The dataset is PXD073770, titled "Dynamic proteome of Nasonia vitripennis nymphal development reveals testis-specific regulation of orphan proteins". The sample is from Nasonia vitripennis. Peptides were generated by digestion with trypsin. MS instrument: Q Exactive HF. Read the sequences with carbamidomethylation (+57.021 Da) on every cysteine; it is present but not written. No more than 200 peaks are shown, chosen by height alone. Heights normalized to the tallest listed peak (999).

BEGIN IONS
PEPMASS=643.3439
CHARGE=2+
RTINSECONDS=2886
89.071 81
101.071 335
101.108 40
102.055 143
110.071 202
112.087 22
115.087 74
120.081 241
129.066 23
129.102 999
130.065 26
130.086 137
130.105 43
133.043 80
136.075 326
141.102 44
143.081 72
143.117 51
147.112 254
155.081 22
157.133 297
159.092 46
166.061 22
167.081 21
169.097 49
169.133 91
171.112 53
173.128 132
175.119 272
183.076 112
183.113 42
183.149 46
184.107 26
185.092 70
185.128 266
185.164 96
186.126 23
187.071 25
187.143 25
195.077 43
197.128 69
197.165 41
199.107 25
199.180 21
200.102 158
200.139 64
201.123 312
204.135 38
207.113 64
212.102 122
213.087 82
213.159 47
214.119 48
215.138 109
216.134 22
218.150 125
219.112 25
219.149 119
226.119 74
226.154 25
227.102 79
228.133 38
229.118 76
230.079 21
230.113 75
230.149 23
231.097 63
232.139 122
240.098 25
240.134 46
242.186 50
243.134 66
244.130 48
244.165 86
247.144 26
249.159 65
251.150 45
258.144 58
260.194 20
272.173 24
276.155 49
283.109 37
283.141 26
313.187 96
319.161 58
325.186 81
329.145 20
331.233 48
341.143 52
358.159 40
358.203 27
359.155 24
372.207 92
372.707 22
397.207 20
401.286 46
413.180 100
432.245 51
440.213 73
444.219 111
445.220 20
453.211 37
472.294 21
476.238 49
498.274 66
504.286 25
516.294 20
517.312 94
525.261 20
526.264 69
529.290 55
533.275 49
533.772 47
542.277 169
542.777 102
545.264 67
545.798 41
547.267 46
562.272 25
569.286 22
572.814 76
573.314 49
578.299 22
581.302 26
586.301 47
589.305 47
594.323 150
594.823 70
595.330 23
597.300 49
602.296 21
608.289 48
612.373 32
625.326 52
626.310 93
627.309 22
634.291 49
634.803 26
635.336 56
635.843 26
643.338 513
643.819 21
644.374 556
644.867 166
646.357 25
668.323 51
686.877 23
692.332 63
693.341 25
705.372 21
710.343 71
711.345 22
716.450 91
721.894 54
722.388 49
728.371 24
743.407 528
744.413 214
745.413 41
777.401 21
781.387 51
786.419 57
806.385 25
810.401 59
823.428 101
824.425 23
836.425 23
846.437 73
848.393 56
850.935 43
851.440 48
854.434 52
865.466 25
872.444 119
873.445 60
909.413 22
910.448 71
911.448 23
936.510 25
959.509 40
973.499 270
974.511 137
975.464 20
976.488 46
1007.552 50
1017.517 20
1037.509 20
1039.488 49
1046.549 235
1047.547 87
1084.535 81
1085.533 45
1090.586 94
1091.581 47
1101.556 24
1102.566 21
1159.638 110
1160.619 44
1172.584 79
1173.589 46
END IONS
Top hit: IAQTEPEWIAK, probability 0.99
Modified residues: none | Formula: C59H92N14O18 | Mass error: +1.4 ppm | Explained intensity: 39% | Cleavages seen: 10 of 10 | Protein match: COP9 signalosome complex subunit 4 (A0A7M7G989) | Residues: 394-404 | Organism: Nasonia vitripennis | Measured neutral mass: 1284.673 Da
Annotated peaks:
101.071 imm(Q)
101.108 imm(K)
102.055 imm(E)
129.102 y1-H2O
130.086 y1-NH3
130.105 y1-H2O M+1
147.112 y1
157.133 a2
159.092 imm(W)
185.128 b2
200.139 y2-H2O
201.123 y2-NH3
218.150 y2
313.187 b3
331.233 y3
341.143 internal QTE-H2O
359.155 internal QTE
372.207 y6++
372.707 y6++ M+1
397.207 b4-NH3
413.180 internal PEW
517.312 y4
525.261 b5-H2O
526.264 internal PEWI
542.277 y9-H2O++
542.777 y9-H2O++ M+1
597.300 internal PEWIA
643.338 p++
646.357 y5
743.407 y6
744.413 y6 M+1
745.413 y6 M+2
854.434 y7-H2O
872.444 y7
873.445 y7 M+1
973.499 y8
1084.535 y9-NH3
1085.533 y9-NH3 M+1
1101.556 y9
1102.566 y9 M+1
1172.584 y10
1173.589 y10 M+1